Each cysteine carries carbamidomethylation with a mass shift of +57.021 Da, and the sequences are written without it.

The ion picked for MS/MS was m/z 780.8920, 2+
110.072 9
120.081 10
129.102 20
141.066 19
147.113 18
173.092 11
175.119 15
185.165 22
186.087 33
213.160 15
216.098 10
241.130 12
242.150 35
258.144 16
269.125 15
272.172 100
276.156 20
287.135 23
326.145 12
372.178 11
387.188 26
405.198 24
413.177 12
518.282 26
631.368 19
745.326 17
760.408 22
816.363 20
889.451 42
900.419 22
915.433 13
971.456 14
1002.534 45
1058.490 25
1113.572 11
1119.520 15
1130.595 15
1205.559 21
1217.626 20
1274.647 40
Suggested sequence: GGATGSQLEELLEEK
Est. probability: 0.99
Mods: none
Calculated monoisotopic mass: 1559.7679 Da
Intensity explained: 60%
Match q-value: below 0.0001
Source protein: 6-phosphofructokinase (pfkB, Q1D9T1)
Organism: Myxococcus xanthus
Precursor neutral mass: 1559.769 Da
Residues the ladder does not order: G1-A3
Peak labels:
129.102 y1-H2O
147.113 y1
173.092 internal AT
186.087 b3
216.098 internal SQ
242.150 internal QL
258.144 y2-H2O
269.125 b4-H2O
276.156 y2
287.135 b4
326.145 b5-H2O
372.178 internal LEE
387.188 y3-H2O
405.198 y3
413.177 b6-H2O
518.282 y4
631.368 y5
760.408 y6
889.451 y7
1002.534 y8
1113.572 y9-NH3
1130.595 y9
1217.626 y10
1274.647 y11
Apparently also in the isolation window: LVTEGFVAGWDDPR/2 at m/z 781.39, with y1 175.119, b2 213.160, y2 272.172, y6 745.326, y7 816.363, y8 915.433, y10 1119.520

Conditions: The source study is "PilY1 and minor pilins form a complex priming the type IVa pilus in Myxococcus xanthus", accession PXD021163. The sample is from Myxococcus xanthus DK 1622. Cleaved with trypsin. The instrument in this experiment was Q Exactive.